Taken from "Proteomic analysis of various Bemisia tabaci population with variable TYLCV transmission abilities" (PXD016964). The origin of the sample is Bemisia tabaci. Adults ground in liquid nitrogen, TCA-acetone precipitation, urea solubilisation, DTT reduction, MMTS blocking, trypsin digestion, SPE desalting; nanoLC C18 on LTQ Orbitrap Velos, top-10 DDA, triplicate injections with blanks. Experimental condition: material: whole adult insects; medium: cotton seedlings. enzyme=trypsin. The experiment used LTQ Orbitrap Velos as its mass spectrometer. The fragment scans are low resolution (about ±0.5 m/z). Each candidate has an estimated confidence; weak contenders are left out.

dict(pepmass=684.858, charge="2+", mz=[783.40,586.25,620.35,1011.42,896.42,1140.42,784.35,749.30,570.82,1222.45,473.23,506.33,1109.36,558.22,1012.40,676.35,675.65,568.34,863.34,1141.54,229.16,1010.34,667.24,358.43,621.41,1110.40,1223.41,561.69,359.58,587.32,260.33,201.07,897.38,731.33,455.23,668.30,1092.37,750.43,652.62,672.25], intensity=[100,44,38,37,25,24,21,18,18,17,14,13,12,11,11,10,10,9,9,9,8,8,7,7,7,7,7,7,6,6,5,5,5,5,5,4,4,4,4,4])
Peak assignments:
y_2 260.33
y_4 506.33
y_5 620.35
y_6 783.40
y_7 896.42
y_8 1011.42
y_9 1140.42
y_9++ 570.82
b_2 229.16
b_4 473.23
b_5 586.25
b_6 749.30
b_7 863.34
b_8 1010.34
b_9 1109.36
b_10 1222.45
b_4-H2O 455.23
b_5-H2O 568.34
b_6-H2O 731.33
b_9-NH3 1092.37
a_2 201.07
a_5 558.22
precursor-H2O++ 675.65
b_5 isotope 587.32
y_5 isotope 621.41
b_6 isotope 750.43
y_6 isotope 784.35
y_7 isotope 897.38
y_8 isotope 1012.40
b_9 isotope 1110.40
y_9 isotope 1141.54
b_10 isotope 1223.41
Leading candidate: DLEDLYNFVIK, probability 0.99
Modifications: none
Elemental formula: C64H97N13O20
Explained intensity: 91%
Protein: Thioredoxin domain-containing protein (BEMITA_LOCUS11181, A0A9P0AIV2)
Observed mass: 1367.701 Da
Residues the ladder does not order: D1-L2